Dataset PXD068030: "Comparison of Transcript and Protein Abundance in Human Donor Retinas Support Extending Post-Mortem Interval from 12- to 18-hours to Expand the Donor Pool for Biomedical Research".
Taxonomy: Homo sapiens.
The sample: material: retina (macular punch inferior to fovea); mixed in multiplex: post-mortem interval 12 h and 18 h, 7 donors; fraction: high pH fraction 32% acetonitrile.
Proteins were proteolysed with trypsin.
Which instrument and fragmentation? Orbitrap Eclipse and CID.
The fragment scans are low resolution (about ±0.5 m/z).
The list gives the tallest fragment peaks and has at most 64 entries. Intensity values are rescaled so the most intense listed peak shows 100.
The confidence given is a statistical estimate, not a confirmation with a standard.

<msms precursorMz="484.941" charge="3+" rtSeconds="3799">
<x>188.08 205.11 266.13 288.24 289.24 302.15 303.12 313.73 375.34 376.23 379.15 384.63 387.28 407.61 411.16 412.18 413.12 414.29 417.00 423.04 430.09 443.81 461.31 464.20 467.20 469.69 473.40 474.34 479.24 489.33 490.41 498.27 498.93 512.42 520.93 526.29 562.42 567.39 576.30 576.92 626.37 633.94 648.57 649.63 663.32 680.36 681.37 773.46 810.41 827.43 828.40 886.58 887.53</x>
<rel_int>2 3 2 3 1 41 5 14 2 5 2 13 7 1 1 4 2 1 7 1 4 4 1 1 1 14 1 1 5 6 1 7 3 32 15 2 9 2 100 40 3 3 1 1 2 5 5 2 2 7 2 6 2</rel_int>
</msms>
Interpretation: (+304.21)-AIHFIHQPW
How sure: 0.99
Mods: a TMTpro tag on the N-terminus
Elemental formula: C65[13C]7H102N16[15N]2O14
Share of listed intensity explained: 65%
Backbone bonds with an ion: 8 of 8
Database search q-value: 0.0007
Neutral mass: 1451.801 Da
Order taken from the database: none
Ion assignments:
205.11: y1 +W
302.15: y2 +P
430.09: y3 +Q
680.36: y5 +IH
827.43: y6 +F
376.23: b1 +(+304.21)-A
489.33: b2 +I
626.37: b3 +H
313.73: b3(2+)
773.46: b4 +F
387.28: b4(2+)
886.58: b5 +I
443.81: b5(2+)
512.42: b6(2+) +H
576.30: b7(2+) +Q
384.63: b7(3+)
412.18: y3-H2O
663.32: y5-NH3
810.41: y6-NH3
490.41: b2+i
828.40: y6+i
887.53: b5+i